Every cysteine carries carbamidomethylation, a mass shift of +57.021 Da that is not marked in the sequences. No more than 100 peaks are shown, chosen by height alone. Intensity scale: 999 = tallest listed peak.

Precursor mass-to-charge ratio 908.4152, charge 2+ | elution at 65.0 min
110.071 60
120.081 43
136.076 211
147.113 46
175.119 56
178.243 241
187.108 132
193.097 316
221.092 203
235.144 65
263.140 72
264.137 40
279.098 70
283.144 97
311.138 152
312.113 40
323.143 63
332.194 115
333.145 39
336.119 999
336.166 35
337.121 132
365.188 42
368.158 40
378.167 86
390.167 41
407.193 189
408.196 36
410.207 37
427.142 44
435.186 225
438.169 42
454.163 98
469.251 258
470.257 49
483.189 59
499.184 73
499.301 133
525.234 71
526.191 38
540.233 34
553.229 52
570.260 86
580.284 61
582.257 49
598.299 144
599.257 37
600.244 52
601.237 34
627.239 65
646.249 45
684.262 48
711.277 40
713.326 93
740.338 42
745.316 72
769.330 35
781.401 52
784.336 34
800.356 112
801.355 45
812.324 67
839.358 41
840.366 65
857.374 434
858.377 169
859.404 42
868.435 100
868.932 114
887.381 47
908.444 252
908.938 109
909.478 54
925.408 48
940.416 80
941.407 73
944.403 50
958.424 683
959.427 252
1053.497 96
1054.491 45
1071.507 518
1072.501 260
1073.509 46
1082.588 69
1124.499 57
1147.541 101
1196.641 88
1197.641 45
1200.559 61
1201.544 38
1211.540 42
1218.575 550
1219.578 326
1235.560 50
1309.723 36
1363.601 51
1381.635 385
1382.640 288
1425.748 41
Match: GYDVYFLTGSDEHGQK
Confidence: 0.99
Modified residues: none; Monoisotopic mass: 1814.8111 Da; Cleavages seen: 13 of 15; Residues the ladder does not order: G1-Y2, G14-Q15
Assigned peaks: [(110.071, "immonium H"), (120.081, "immonium F"), (136.076, "immonium Y"), (147.113, "y1"), (193.097, "a2"), (221.092, "b2"), (235.144, "internal VY-CO"), (263.140, "internal VY"), (279.098, "internal YD"), (283.144, "internal YF-CO"), (311.138, "internal YF"), (332.194, "y3"), (336.119, "b3"), (337.121, "b3+i"), (378.167, "internal YDV"), (407.193, "a4"), (408.196, "a4+i"), (410.207, "internal VYF"), (435.186, "b4"), (469.251, "y4"), (470.257, "y4+i"), (525.234, "internal DVYF"), (580.284, "y5-H2O"), (598.299, "y5"), (713.326, "y6"), (745.316, "b6"), (800.356, "y7"), (801.355, "y7+i"), (839.358, "y8-H2O"), (857.374, "y8"), (858.377, "y8+i"), (940.416, "y9-H2O"), (941.407, "y9-NH3"), (958.424, "y9"), (959.427, "y9+i"), (1053.497, "y10-H2O"), (1054.491, "y10-H2O+i"), (1071.507, "y10"), (1072.501, "y10+i"), (1073.509, "y10+2i"), (1200.559, "y11-H2O"), (1201.544, "y11-NH3"), (1218.575, "y11"), (1219.578, "y11+i"), (1381.635, "y12"), (1382.640, "y12+i")]

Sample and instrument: The biological source of the sample is Moorella thermoacetica ATCC 39073. Conditions of this sample: strain: ATCC 39073. Protein cleavage by trypsin. Instrument: Orbitrap Fusion Lumos (fragmentation by HCD).